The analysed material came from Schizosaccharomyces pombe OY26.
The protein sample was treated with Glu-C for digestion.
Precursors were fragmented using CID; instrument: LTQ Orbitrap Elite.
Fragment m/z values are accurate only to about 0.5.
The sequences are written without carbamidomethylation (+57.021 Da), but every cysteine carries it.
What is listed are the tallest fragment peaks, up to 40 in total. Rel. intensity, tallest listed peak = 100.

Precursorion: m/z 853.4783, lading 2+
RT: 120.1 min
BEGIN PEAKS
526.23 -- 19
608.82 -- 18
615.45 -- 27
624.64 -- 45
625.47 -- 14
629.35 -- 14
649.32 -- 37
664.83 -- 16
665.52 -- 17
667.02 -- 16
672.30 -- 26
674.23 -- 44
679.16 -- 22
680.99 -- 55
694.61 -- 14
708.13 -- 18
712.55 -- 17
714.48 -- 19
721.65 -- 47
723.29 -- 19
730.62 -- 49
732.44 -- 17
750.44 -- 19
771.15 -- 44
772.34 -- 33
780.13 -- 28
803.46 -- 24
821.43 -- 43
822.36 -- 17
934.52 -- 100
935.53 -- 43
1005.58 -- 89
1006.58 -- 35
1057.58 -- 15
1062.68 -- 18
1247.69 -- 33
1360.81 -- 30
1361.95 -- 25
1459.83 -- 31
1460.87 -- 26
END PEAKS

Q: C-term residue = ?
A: It is glutamate (E).

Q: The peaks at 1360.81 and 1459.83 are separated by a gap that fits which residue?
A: The gap is 99.02, which matches valine (V), residue mass 99.07.

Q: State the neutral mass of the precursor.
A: 1704.942 Da, obtained as 2 × (m/z − 1.00728).

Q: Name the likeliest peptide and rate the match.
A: AHVDLLTALAGGQIVVE
P(correct): 99%

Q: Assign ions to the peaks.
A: 1057.58 [y11]; 649.32 [b6]; 750.44 [b7]; 821.43 [b8]; 934.52 [b9]; 1005.58 [b10]; 1062.68 [b11]; 1247.69 [b13]; 1360.81 [b14]; 680.99 [b14^2]; 1459.83 [b15]; 730.62 [b15^2]; 780.13 [b16^2]; 732.44 [b7-H2O]; 803.46 [b8-H2O]; 822.36 [b8 isotope]; 935.53 [b9 isotope]; 1006.58 [b10 isotope]; 1361.95 [b14 isotope]; 1460.87 [b15 isotope]

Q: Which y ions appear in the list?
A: y11.

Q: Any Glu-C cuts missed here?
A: No site was missed.